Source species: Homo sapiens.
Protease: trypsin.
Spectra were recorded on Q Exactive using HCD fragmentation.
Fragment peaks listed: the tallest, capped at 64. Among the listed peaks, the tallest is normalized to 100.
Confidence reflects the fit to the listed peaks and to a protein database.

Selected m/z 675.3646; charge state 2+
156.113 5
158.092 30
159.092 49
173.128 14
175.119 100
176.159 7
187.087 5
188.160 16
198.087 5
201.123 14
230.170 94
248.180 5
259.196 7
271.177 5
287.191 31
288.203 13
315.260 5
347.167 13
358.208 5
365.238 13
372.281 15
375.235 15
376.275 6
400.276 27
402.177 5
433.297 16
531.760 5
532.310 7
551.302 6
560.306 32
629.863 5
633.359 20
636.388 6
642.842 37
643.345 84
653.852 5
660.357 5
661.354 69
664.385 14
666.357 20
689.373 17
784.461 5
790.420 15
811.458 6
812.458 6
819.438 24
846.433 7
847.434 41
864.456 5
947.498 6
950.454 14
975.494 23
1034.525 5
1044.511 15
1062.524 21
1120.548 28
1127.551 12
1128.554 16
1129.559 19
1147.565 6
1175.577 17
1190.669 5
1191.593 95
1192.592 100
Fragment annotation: y1-NH3 158.092, W immonium 159.092, SL-CO internal 173.128, y1 175.119, SL internal 201.123, cleaved tag 230.170, a1 259.196, y2-NH3 271.177, b1 287.191, y2 288.203, y3-NH3 358.208, a2 372.281, y3 375.235, b2 400.276, WQS internal 402.177, a3 532.310, b3 560.306, a4 633.359, b4-H2O 643.345, b4 661.354, parent-H2O 2+ 666.357, y5 689.373, y6 790.420, a5 819.438, b5 847.434, a6 947.498, y7 950.454, b6 975.494, a7 1034.525, b7-H2O 1044.511, b7 1062.524
Proposed sequence: [TMT6plex]-GLC[Carbamidomethyl]TWQSLR
Confidence: 99%
Lower-ranked matches: nothing close
Molecular formula: C56[13C]4H97N16[15N]O16S; Monoisotopic mass: 1348.7124 Da; Precursor mass error: +1.6 ppm; Bond coverage: 8 of 8; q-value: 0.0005; Taxon: Homo sapiens; Neutral mass: 1348.715 Da; Peptide ends: one end was not made by the enzyme